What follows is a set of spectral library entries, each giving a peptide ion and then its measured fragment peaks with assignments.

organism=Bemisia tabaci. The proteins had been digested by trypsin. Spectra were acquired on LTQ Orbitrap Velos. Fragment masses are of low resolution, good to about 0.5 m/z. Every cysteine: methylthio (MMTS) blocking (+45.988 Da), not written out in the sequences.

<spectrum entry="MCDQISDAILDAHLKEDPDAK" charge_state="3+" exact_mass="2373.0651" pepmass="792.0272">
<mass_to_charge>430.35 431.40 524.06 565.32 620.01 621.01 637.22 638.28 676.51 684.97 698.94 711.50 732.99 742.92 744.42 748.44 755.05 760.11 760.97 768.57 769.51 770.59 771.81 774.35 775.48 776.41 777.19 778.08 779.46 780.60 783.01 826.11 839.42 860.67 863.54 869.59 870.49 882.13 894.35 926.13 927.01 946.68 947.49 951.23 963.97 973.13 974.01 981.07 982.08 989.72 990.68 1006.77 1011.49 1030.28 1038.52 1047.65 1048.51 1079.03 1079.94 1113.69 1114.51 1122.14 1123.16 1124.36</mass_to_charge>
<I>0.135 0.044 0.055 0.032 0.082 0.036 0.098 0.036 0.084 0.037 0.047 0.038 0.037 0.037 0.032 0.039 0.045 0.053 0.035 0.080 0.040 0.046 0.040 0.063 0.041 0.062 0.050 0.032 0.038 0.100 0.060 0.142 0.054 0.076 0.034 1.000 0.226 0.109 0.043 0.364 0.066 0.074 0.032 0.049 0.034 0.293 0.066 0.041 0.047 0.049 0.087 0.039 0.096 0.043 0.035 0.408 0.099 0.207 0.086 0.062 0.059 0.233 0.097 0.038</I>
<ion>"y4" "y4 isotope" "b4" "" "y11^2+" "" "b5" "b5 isotope" "y12^2+" "" "" "" "y13^2+" "" "" "" "" "" "" "y14^2+" "" "" "" "" "" "" "" "" "" "" "" "y15^2+" "b7" "" "" "y16^2+" "" "" "" "y17^2+" "" "" "" "" "" "b17^2+" "" "" "" "" "" "" "" "" "" "y19^2+" "" "b19^2+" "" "" "" "y20^2+" "" ""</ion>
</spectrum>
Estimated probability: 0.99

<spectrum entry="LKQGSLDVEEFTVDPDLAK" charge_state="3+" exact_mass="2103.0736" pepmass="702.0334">
<mass_to_charge>429.67 488.36 494.47 503.31 541.39 543.34 544.33 550.09 550.88 557.82 558.97 586.40 596.35 601.24 609.98 614.60 623.70 624.47 627.22 641.24 656.62 658.34 659.41 660.31 665.52 666.46 674.51 675.40 680.02 684.32 685.36 687.98 690.53 693.05 694.08 724.17 757.42 758.44 759.52 772.64 781.27 782.08 785.91 841.42 843.52 857.61 858.46 859.44 860.34 868.78 887.60 895.11 914.54 923.09 924.02 931.58 932.49 970.45 971.42 987.28 1005.33 1006.35 1099.52 1118.56</mass_to_charge>
<I>0.076 0.151 0.105 0.078 0.075 0.513 0.165 0.165 0.071 0.100 0.084 0.083 0.115 0.113 0.201 0.131 0.167 0.116 0.085 0.079 0.071 1.000 0.269 0.079 0.212 0.076 0.445 0.084 0.180 0.300 0.091 0.090 0.250 0.280 0.110 0.102 0.725 0.242 0.072 0.170 0.253 0.277 0.132 0.136 0.101 0.097 0.654 0.325 0.079 0.128 0.080 0.080 0.110 0.196 0.076 0.128 0.107 0.193 0.127 0.094 0.262 0.136 0.174 0.072</I>
<ion>"y8^2+" "" "" "y9^2+" "b10-18^2+" "y5" "y5 isotope" "" "" "" "" "" "" "" "" "" "" "" "" "y6-17" "" "y6" "y6 isotope" "" "b12-18^2+" "" "b12^2+" "" "" "" "" "" "" "" "" "b13^2+" "y7" "y7 isotope" "" "" "" "" "" "b8 or y8-17" "" "" "y8" "y8 isotope" "" "" "b16^2+" "" "" "" "" "" "" "b9 or b18-18^2+" "" "" "" "" "b10" ""</ion>
</spectrum>
Estimated probability: 0.99

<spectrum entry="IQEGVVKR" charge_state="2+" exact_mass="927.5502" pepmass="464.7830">
<mass_to_charge>175.11 208.12 225.16 242.27 243.30 249.28 258.20 261.33 277.40 290.29 303.48 326.57 335.64 344.67 369.58 371.48 390.69 392.61 399.74 400.46 402.50 408.28 408.97 410.52 414.15 415.46 424.30 429.45 432.55 433.42 437.43 440.49 442.05 444.38 446.48 447.52 455.12 456.11 456.90 495.25 501.38 504.18 505.27 527.23 558.35 559.29 575.77 584.88 626.33 651.25 652.27 653.24 660.04 667.23 669.37 687.36 688.34 695.58 702.30 781.37 801.42 814.29 815.40 816.51</mass_to_charge>
<I>0.043 0.028 0.080 0.179 0.024 0.129 0.023 0.075 0.065 0.032 0.028 0.026 0.025 0.025 0.028 0.089 0.040 0.021 0.342 0.065 0.120 0.243 0.065 0.043 0.042 0.035 0.093 0.021 0.043 0.075 0.021 0.027 0.024 0.032 0.089 0.386 0.147 0.262 0.039 0.025 0.031 0.150 0.035 0.026 0.332 0.074 0.021 0.021 0.027 0.323 0.096 0.039 0.084 0.073 0.034 1.000 0.270 0.052 0.082 0.023 0.029 0.037 0.059 0.021</I>
<ion>"y1" "" "b2-17" "b2" "" "" "" "" "" "" "y2" "" "" "" "" "b3" "" "" "" "" "y3" "y7^2+" "" "" "" "" "" "" "" "" "" "" "" "" "" "" "" "precursor-18^2+" "" "" "y4" "" "" "b5" "y5" "y5 isotope" "" "" "b6" "" "" "" "" "" "" "y6" "y6 isotope" "" "" "" "" "" "" ""</ion>
</spectrum>
Estimated probability: 0.99